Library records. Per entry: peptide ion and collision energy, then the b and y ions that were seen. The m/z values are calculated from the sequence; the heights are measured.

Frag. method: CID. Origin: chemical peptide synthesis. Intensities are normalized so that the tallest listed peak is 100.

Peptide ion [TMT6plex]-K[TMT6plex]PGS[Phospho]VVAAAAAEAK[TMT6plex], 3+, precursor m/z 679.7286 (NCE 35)
- 294.218 -- 1 "b1++"
- 371.255 -- 1 "b3++"
- 376.276 -- 11 "y1+"
- 447.313 -- 10 "y2+"
- 454.754 -- 1 "b4++"
- 504.288 -- 3 "b5++"
- 553.822 -- 7 "b6++"
- 565.343 -- 2 "y10++"
- 576.355 -- 13 "y3+"
- 587.428 -- 4 "b1+"
- 589.341 -- 5 "b7++"
- 624.859 -- 5 "b8++"
- 647.393 -- 100 "y4+"
- 648.842 -- 6 "y11++"
- 660.378 -- 29 "b9++"
- 695.897 -- 9 "b10++"
- 718.430 -- 6 "y5+"
- 725.879 -- 1 "y13++"
- 731.415 -- 8 "b11++"
- 741.502 -- 5 "b3+"
- 789.467 -- 5 "y6+"
- 795.936 -- 8 "b12++"
- 831.455 -- 7 "b13++"
- 860.504 -- 3 "y7+"
- 908.501 -- 2 "b4+"
- 931.541 -- 6 "y8+"
- 1030.609 -- 2 "y9+"
- 1129.678 -- 3 "y10+"

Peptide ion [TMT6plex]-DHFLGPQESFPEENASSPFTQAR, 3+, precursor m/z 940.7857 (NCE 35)
- 345.197 -- 4 "b1+"
- 374.215 -- 4 "y3+"
- 400.219 -- 3 "b5++"
- 475.262 -- 6 "y4+"
- 482.256 -- 6 "b2+"
- 512.774 -- 16 "b7++"
- 577.296 -- 31 "b8++"
- 604.289 -- 1 "y11++"
- 620.812 -- 43 "b9++"
- 622.331 -- 1 "y5+"
- 629.324 -- 12 "b3+"
- 668.810 -- 1 "y12++"
- 694.346 -- 35 "b10++"
- 717.336 -- 27 "y13++"
- 719.383 -- 62 "y6+"
- 742.409 -- 38 "b4+"
- 742.872 -- 10 "b11++"
- 790.871 -- 17 "y14++"
- 799.430 -- 17 "b5+"
- 806.416 -- 35 "y7+"
- 807.393 -- 19 "b12++"
- 834.387 -- 3 "y15++"
- 871.915 -- 35 "b13++"
- 893.448 -- 49 "y8+"
- 896.483 -- 5 "b6+"
- 898.908 -- 5 "y16++"
- 928.936 -- 12 "b14++"
- 964.485 -- 74 "y9+"
- 1007.971 -- 22 "b16++"
- 1011.464 -- 5 "y18++"
- 1024.541 -- 4 "b7+"
- 1039.974 -- 14 "y19++"
- 1051.487 -- 31 "b17++"
- 1078.528 -- 22 "y10+"
- 1096.516 -- 4 "y20++"
- 1153.584 -- 8 "b8+"
- 1170.051 -- 6 "y21++"
- 1173.547 -- 10 "b19++"
- 1207.570 -- 12 "y11+"
- 1238.580 -- 4 "y22++"
- 1240.616 -- 6 "b9+"
- 1288.101 -- 6 "b21++"
- 1323.619 -- 14 "b22++"
- 1336.613 -- 8 "y12+"
- 1387.684 -- 48 "b10+"
- 1433.666 -- 100 "y13+"
- 1580.734 -- 5 "y14+"
- 1667.766 -- 5 "y15+"

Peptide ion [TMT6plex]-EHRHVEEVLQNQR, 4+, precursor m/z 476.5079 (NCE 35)
- 273.143 -- 4 "y4++"
- 303.178 -- 2 "y2+"
- 329.685 -- 8 "y5++"
- 339.852 -- 2 "b6+++"
- 359.213 -- 1 "b1+"
- 379.219 -- 2 "y6++"
- 382.867 -- 10 "b7+++"
- 415.889 -- 44 "b8+++"
- 417.220 -- 24 "y3+"
- 417.886 -- 5 "y10+++"
- 443.741 -- 4 "y7++"
- 444.754 -- 6 "b5++"
- 453.584 -- 35 "b9+++"
- 496.272 -- 30 "b2+"
- 509.275 -- 4 "b6++"
- 515.606 -- 3 "y12+++"
- 534.285 -- 4 "b11+++"
- 545.279 -- 38 "y4+"
- 573.796 -- 20 "b7++"
- 576.971 -- 2 "b12+++"
- 623.331 -- 100 "b8++"
- 658.363 -- 8 "y5+"
- 679.873 -- 25 "b9++"
- 743.902 -- 3 "b10++"

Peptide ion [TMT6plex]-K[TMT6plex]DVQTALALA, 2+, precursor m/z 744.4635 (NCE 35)
- 515.818 -- 4 "b5++"
- 551.337 -- 20 "b6++"
- 607.879 -- 43 "b7++"
- 643.398 -- 100 "b8++"
- 699.940 -- 38 "b9++"
- 702.455 -- 3 "b2+"
- 929.582 -- 1 "b4+"
- 1101.667 -- 1 "b6+"
- 1214.751 -- 1 "b7+"
- 1285.788 -- 1 "b8+"

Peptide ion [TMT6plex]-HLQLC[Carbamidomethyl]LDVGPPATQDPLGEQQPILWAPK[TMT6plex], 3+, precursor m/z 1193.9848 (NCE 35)
- 367.229 -- 2 "b1+"
- 376.276 -- 9 "y1+"
- 422.268 -- 1 "y5++"
- 441.247 -- 1 "b5++"
- 473.328 -- 56 "y2+"
- 480.313 -- 3 "b2+"
- 527.337 -- 2 "y7++"
- 544.366 -- 34 "y3+"
- 555.302 -- 3 "b7++"
- 591.366 -- 1 "y8++"
- 608.372 -- 8 "b3+"
- 633.347 -- 3 "b9++"
- 655.395 -- 1 "y9++"
- 681.874 -- 3 "b10++"
- 721.456 -- 10 "b4+"
- 730.445 -- 32 "y4+"
- 748.427 -- 2 "y11++"
- 765.919 -- 7 "b12++"
- 816.443 -- 3 "b13++"
- 843.529 -- 25 "y5+"
- 853.496 -- 19 "y13++"
- 880.472 -- 3 "b14++"
- 881.486 -- 10 "b5+"
- 911.009 -- 2 "y14++"
- 937.985 -- 28 "b15++"
- 956.613 -- 6 "y6+"
- 975.038 -- 2 "y15++"
- 986.512 -- 3 "b16++"
- 994.571 -- 17 "b6+"
- 1025.562 -- 6 "y16++"
- 1043.054 -- 13 "b17++"
- 1053.666 -- 100 "y7+"
- 1061.081 -- 2 "y17++"
- 1071.564 -- 7 "b18++"
- 1109.598 -- 67 "b7+"
- 1136.086 -- 11 "b19++"
- 1158.134 -- 53 "y19++"
- 1181.724 -- 6 "y8+"
- 1200.115 -- 5 "b20++"
- 1208.666 -- 65 "b8+"
- 1236.178 -- 12 "y21++"
- 1264.144 -- 79 "b21++"
- 1265.687 -- 85 "b9+"
- 1293.692 -- 5 "y22++"
- 1309.783 -- 14 "y9+"
- 1312.671 -- 3 "b22++"
- 1350.234 -- 2 "y23++"
- 1362.740 -- 4 "b10+"
- 1369.213 -- 12 "b23++"
- 1425.755 -- 46 "b24++"
- 1430.249 -- 1 "y24++"
- 1438.826 -- 5 "y10+"
- 1459.793 -- 2 "b11+"
- 1495.847 -- 17 "y11+"
- 1518.794 -- 36 "b25++"
- 1530.830 -- 14 "b12+"
- 1554.313 -- 40 "b26++"
- 1602.839 -- 2 "b27++"
- 1608.931 -- 2 "y12+"
- 1631.878 -- 4 "b13+"
- 1705.984 -- 24 "y13+"
- 1759.936 -- 8 "b14+"
- 1821.011 -- 5 "y14+"
- 1874.963 -- 29 "b15+"
- 1949.069 -- 1 "y15+"

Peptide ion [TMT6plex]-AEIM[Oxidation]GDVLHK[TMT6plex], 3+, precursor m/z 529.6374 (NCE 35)
- 257.171 -- 69 "y2++"
- 301.207 -- 1 "b1+"
- 313.713 -- 31 "y3++"
- 363.247 -- 31 "y4++"
- 376.276 -- 68 "y1+"
- 420.761 -- 2 "y5++"
- 430.250 -- 8 "b2+"
- 449.271 -- 11 "y6++"
- 513.335 -- 100 "y2+"
- 522.789 -- 1 "y7++"
- 543.334 -- 19 "b3+"
- 579.331 -- 4 "y8++"
- 606.318 -- 19 "b9++"
- 626.419 -- 29 "y3+"
- 643.852 -- 2 "y9++"
- 690.369 -- 6 "b4+"
- 725.487 -- 2 "y4+"
- 747.391 -- 2 "b5+"
- 862.418 -- 37 "b6+"
- 897.536 -- 14 "y6+"
- 961.486 -- 25 "b7+"
- 1074.570 -- 19 "b8+"

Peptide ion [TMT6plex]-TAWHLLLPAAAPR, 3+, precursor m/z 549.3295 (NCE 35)
- 291.672 -- 7 "y6++"
- 343.209 -- 1 "y3+"
- 348.214 -- 2 "y7++"
- 363.200 -- 29 "b4++"
- 414.246 -- 4 "y4+"
- 419.742 -- 70 "b5++"
- 476.284 -- 69 "b6++"
- 485.283 -- 4 "y5+"
- 529.827 -- 1 "y10++"
- 532.826 -- 59 "b7++"
- 581.353 -- 1 "b8++"
- 582.336 -- 100 "y6+"
- 588.334 -- 2 "b3+"
- 616.871 -- 2 "b9++"
- 652.390 -- 2 "b10++"
- 687.908 -- 1 "b11++"
- 695.420 -- 20 "y7+"
- 725.393 -- 6 "b4+"
- 808.504 -- 16 "y8+"
- 921.588 -- 4 "y9+"
- 951.561 -- 1 "b6+"
- 1064.645 -- 3 "b7+"

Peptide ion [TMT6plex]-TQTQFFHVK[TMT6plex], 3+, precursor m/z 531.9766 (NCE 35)
- 306.705 -- 35 "y3++"
- 331.218 -- 3 "b1+"
- 376.276 -- 90 "y1+"
- 380.239 -- 11 "y4++"
- 453.774 -- 9 "y5++"
- 459.276 -- 7 "b2+"
- 475.344 -- 100 "y2+"
- 517.803 -- 15 "y6++"
- 560.324 -- 89 "b3+"
- 568.327 -- 2 "y7++"
- 609.827 -- 31 "b8++"
- 612.403 -- 62 "y3+"
- 632.356 -- 1 "y8++"
- 688.383 -- 39 "b4+"
- 759.471 -- 12 "y4+"
- 835.451 -- 40 "b5+"
- 906.540 -- 4 "y5+"
- 982.520 -- 43 "b6+"